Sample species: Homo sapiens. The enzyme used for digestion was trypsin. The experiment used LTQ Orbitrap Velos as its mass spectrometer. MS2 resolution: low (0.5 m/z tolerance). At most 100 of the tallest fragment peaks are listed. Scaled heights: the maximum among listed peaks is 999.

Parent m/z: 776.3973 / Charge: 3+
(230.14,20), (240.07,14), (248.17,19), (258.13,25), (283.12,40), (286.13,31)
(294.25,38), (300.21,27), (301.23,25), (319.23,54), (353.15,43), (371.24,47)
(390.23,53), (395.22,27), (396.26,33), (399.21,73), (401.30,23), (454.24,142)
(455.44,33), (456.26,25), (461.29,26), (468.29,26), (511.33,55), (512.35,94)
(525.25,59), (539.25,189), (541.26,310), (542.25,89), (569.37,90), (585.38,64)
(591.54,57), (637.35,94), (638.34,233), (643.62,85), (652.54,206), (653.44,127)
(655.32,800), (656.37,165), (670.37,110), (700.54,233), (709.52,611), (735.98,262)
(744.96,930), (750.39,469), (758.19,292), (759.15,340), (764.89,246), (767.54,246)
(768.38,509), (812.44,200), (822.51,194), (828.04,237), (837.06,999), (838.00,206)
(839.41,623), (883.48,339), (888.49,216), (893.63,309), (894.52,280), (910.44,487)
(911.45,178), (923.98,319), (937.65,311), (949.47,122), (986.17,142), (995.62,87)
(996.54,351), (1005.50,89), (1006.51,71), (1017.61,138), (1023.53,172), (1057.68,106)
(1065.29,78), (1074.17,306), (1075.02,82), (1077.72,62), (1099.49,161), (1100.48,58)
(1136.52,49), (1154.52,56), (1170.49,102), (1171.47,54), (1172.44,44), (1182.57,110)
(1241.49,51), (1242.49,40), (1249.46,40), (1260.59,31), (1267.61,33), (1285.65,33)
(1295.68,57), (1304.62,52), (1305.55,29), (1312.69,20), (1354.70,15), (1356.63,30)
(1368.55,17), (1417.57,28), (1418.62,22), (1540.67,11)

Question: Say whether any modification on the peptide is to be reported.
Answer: Yes, it carries a SILAC label on K2, carbamidomethylation on C9, carbamidomethylation on C19 and a heavy SILAC label on R21.

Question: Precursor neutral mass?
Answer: Evaluating 3 × (m/z − 1.00728) gives 2326.170 Da.

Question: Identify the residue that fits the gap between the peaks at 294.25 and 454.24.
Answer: Between the peaks lies a gap of 159.99, matching cysteine (C) with carbamidomethylation, for which the residue mass is 160.03.

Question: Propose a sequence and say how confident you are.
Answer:
1. DK[Label:2H(4)]APGQLEC[Carbamidomethyl]ETAIAALNSC[Carbamidomethyl]LR[Label:13C(6)]	secure

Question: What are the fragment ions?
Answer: [(230.14, "b2-H2O"), (248.17, "b2"), (294.25, "y2"), (319.23, "b3"), (399.21, "b4-NH3"), (454.24, "y3"), (455.44, "y3 M+1"), (512.35, "y9++"), (539.25, "y10-NH3++ or y10-H2O++"), (541.26, "y4"), (542.25, "y4 M+1"), (637.35, "y5-H2O"), (638.34, "y5-NH3"), (655.32, "y5"), (656.37, "y5 M+1"), (700.54, "b13-H2O++"), (709.52, "b13++"), (735.98, "b14-H2O++"), (744.96, "b14++"), (750.39, "y6-H2O"), (768.38, "y6"), (828.04, "b16-H2O++"), (837.06, "b16++"), (839.41, "y7"), (893.63, "b17++"), (910.44, "y8"), (911.45, "y8 M+1"), (937.65, "b18++"), (1017.61, "b19++"), (1023.53, "y9"), (1074.17, "b20++"), (1304.62, "b12"), (1305.55, "b12 M+1"), (1417.57, "b13"), (1418.62, "b13 M+1")]

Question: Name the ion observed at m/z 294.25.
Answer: m/z 294.25 is due to y2, that is, the last 2 residues (LR), charge 1+.

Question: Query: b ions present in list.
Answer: b2, b3, b12, b13, b14, b16, b17, b18, b19 and b20.

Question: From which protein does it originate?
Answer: Talin-1 (TLN1, Q9Y490), residues 1653 to 1673.

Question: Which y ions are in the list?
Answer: y2, y3, y4, y5, y6, y7, y8 and y9.